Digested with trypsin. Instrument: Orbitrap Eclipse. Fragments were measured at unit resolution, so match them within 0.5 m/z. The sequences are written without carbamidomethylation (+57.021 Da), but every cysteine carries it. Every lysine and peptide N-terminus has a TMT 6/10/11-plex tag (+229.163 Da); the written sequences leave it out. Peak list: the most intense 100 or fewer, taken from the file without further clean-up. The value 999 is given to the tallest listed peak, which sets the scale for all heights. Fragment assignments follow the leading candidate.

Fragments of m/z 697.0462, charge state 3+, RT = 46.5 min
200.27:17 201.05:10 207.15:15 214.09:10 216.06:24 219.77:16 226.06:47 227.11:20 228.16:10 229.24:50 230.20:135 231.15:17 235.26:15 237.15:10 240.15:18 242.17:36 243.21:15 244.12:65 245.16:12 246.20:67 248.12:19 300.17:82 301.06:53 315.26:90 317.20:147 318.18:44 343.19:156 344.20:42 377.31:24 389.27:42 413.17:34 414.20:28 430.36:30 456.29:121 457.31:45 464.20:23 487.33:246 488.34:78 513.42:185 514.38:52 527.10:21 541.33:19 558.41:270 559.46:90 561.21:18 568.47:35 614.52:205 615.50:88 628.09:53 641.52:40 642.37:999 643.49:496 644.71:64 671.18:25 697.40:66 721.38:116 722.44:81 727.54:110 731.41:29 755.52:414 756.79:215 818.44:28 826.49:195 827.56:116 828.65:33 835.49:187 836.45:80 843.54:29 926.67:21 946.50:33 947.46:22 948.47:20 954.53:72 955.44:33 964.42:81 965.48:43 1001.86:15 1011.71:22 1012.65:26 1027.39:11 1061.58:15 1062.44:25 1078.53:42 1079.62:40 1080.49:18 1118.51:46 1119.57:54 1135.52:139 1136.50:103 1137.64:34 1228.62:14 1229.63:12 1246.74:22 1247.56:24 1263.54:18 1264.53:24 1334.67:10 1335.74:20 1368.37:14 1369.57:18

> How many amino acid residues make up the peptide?
It contains 18 residues.

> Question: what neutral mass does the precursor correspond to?
Computed: 2088.117 Da. Method: (m/z − 1.00728) × 3.

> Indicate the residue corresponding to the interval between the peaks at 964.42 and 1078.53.
The gap comes to 114.11. The residue that fits is asparagine (N), residue mass 114.04.

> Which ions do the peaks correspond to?
246.20 → y2 +AR
317.20 → y3 +A
430.36 → y4 +I
487.33 → y5 +G
244.12 → y5 2+
558.41 → y6 +A
721.38 → y7 +Y
835.49 → y8 +N
964.42 → y9 +E
1078.53 → y10 +N
1135.52 → y11 +G
568.47 → y11 2+
1334.67 → y13 +AQ
343.19 → b1 +L
456.29 → b2 +L
513.42 → b3 +G
642.37 → b4 +E
755.52 → b5 +I
826.49 → b6 +A
954.53 → b7 +Q
1011.71 → b8 +G
300.17 → y3-NH3
818.44 → y8-NH3
946.50 → y9-H2O
1118.51 → y11-NH3
315.26 → a1
727.54 → a5
457.31 → b2 isotope
488.34 → y5 isotope
514.38 → b3 isotope
559.46 → y6 isotope
643.49 → b4 isotope
827.56 → b6 isotope
836.45 → y8 isotope
955.44 → b7 isotope
965.48 → y9 isotope
1136.50 → y11 isotope

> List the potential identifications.
LLGEIAQGNENYAGIAAR
How sure: confident
Alternatives: none found

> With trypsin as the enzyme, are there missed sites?
None.